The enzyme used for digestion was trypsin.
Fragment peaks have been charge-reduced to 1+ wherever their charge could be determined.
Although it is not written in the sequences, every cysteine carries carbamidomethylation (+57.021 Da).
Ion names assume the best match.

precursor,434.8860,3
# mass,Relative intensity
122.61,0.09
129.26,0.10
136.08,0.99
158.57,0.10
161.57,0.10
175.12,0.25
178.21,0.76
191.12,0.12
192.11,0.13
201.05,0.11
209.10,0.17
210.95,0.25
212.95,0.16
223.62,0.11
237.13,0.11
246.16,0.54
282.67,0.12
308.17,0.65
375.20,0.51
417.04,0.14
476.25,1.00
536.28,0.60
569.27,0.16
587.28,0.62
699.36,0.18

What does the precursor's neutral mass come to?
Take the m/z, subtract 1.00728, multiply what remains by 3, and you get 1301.636 Da.

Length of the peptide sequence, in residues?
Number of residues: 11.

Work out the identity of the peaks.
- y1, 175.12
- y2, 246.16
- y3, 375.20
- y4, 476.25
- b3, 308.17
- b5, 536.28
- b6, 699.36
- y5-NH3, 587.28
- AH internal, 209.10
- HV internal, 237.13
- imm. Y, 136.08

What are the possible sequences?
VAHVEYQTEAR, confident, 99%